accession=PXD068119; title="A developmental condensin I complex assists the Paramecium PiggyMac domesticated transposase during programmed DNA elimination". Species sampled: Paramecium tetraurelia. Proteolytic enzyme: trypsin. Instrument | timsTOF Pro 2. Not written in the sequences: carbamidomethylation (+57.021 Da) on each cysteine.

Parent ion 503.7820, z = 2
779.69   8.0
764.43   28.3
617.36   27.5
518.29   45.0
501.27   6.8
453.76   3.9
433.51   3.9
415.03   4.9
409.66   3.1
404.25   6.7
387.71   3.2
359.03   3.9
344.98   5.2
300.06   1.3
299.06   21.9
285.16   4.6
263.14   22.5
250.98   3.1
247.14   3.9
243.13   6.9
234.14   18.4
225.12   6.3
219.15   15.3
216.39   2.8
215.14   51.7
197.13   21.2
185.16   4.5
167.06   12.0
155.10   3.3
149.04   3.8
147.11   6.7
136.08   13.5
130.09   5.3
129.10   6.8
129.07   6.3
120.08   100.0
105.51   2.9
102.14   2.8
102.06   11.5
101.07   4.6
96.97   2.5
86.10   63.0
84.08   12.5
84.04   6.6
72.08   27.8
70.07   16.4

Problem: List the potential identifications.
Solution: ELFVNGISK, probability 0.99

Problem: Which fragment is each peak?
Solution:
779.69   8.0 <?>
764.43   28.3 <y7>
617.36   27.5 <y6>
518.29   45.0 <y5>
501.27   6.8 <y5-NH3>
453.76   3.9 <?>
433.51   3.9 <?>
415.03   4.9 <?>
409.66   3.1 <?>
404.25   6.7 <y4>
387.71   3.2 <?>
359.03   3.9 <?>
344.98   5.2 <?>
300.06   1.3 <?>
299.06   21.9 <?>
285.16   4.6 <int(NGI)>
263.14   22.5 <?>
250.98   3.1 <?>
247.14   3.9 <int(FV)>
243.13   6.9 <b2>
234.14   18.4 <y2>
225.12   6.3 <b2-H2O>
219.15   15.3 <int(FV-CO)>
216.39   2.8 <?>
215.14   51.7 <a2>
197.13   21.2 <?>
185.16   4.5 <?>
167.06   12.0 <?>
155.10   3.3 <?>
149.04   3.8 <?>
147.11   6.7 <y1>
136.08   13.5 <?>
130.09   5.3 <y1-NH3>
129.10   6.8 <y1-H2O>
129.07   6.3 <?>
120.08   100.0 <F immonium>
105.51   2.9 <?>
102.14   2.8 <?>
102.06   11.5 <a1>
101.07   4.6 <?>
96.97   2.5 <?>
86.10   63.0 <L/I immonium>
84.08   12.5 <K-NH3 immonium>
84.04   6.6 <E-H2O immonium>
72.08   27.8 <V immonium>
70.07   16.4 <?>